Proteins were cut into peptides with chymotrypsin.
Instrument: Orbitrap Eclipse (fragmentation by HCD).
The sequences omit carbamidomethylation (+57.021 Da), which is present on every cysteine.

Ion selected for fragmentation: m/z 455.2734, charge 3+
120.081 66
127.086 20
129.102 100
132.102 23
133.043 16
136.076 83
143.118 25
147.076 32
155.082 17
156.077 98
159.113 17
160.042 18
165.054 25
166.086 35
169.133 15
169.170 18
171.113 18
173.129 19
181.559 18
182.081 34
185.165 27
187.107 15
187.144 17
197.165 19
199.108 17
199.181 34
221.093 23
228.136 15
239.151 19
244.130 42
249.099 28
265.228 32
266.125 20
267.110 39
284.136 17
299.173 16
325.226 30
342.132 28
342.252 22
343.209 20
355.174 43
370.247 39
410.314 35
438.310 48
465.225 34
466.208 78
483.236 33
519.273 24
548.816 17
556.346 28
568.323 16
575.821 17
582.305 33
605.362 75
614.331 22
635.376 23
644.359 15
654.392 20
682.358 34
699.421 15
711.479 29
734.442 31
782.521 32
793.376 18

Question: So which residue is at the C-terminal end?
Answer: Histidine (H)

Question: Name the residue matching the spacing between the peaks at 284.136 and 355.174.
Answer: Taking the difference yields 71.038, in agreement with alanine (A), residue mass 71.037.

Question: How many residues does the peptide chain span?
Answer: 13 amino acid residues.

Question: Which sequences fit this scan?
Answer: LLKVVSAAVQAQH
Match confidence: 99%
Other possibilities: nothing close

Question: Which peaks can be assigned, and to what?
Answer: 156.077 -> y1, 284.136 -> y2, 355.174 -> y3, 483.236 -> y4, 582.305 -> y5, 711.479 -> b7, 782.521 -> b8, 266.125 -> y2-H2O, 267.110 -> y2-NH3, 465.225 -> y4-H2O, 466.208 -> y4-NH3, 169.133 -> b3-H2O 2+, 199.181 -> a2, 299.173 -> int. AVQ